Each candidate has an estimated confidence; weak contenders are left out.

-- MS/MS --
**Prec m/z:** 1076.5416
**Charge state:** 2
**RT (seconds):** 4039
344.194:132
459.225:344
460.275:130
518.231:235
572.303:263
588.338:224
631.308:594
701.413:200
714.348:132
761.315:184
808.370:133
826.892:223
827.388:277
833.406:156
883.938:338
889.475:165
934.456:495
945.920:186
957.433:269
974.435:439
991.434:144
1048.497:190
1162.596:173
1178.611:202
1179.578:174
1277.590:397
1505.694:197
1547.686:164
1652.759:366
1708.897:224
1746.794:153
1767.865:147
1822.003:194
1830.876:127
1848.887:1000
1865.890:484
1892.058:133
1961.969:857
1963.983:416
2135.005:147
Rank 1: LM(ox)EQITTSDELIDFLTLPG (confidence 85%)
Mods: oxidation on M2
Chemical formula: C95H154N20O34S
Calculated mass: 2151.0657 Da
Mass error: +1.4 ppm
Intensity explained: 36%
Backbone bonds with an ion: 6 of 18
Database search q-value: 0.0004
Species: Escherichia coli
Precursor neutral mass: 2151.069 Da
Specificity: one end was not made by the enzyme
Order taken from the database: L1-Q4, S8-L11, I12-D13, L15-G19
Ions assigned: 518.231 is b4+, 631.308 is b5+, 714.348 is b6-H2O+, 833.406 is b7+, 1277.590 is b11+, 1505.694 is b13+, 1652.759 is b14+, 1848.887 is b16-H2O+, 1961.969 is b17-H2O+

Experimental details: Species listed for the study: Saccharomyces cerevisiae and Escherichia coli str. K-12 substr. W3110. Experimental condition: extract: newly synthesised protein eluate (amino acid-blocked streptavidin beads). The protease here was trypsin. Data acquired on Bruker Daltonics timsTOF series.